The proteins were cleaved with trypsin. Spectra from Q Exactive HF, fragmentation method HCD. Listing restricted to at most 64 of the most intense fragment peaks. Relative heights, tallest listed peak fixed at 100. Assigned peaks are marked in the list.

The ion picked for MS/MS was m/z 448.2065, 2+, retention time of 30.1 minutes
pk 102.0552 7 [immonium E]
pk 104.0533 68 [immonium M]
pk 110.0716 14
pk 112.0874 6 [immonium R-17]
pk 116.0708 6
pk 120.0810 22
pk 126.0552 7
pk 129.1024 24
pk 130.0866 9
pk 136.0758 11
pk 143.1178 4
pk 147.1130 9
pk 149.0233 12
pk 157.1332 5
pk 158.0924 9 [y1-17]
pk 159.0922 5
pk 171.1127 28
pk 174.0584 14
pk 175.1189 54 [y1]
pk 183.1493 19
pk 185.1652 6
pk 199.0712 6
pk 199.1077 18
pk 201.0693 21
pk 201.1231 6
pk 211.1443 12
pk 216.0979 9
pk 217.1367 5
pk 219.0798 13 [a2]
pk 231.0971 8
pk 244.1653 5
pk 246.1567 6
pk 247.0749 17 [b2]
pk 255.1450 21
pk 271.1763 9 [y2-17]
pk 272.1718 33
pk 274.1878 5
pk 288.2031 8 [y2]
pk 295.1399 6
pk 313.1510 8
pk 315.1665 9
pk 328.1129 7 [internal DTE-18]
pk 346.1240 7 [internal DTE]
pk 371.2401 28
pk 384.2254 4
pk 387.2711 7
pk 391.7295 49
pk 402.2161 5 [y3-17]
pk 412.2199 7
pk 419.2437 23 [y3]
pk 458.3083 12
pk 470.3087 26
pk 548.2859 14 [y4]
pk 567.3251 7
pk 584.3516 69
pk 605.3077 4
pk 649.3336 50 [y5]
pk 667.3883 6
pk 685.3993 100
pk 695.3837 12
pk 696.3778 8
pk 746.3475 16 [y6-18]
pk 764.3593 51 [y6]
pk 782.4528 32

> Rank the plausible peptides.
MDTEMLR
Reliability: secure, 99%
Likely interfering peptide: LPTNVVPR, 2+, precursor 448.27. Ions: b2 211.1443, y2 272.1718, y3 371.2401, y4 470.3087, y5 584.3516, y6 685.3993, y7 782.4528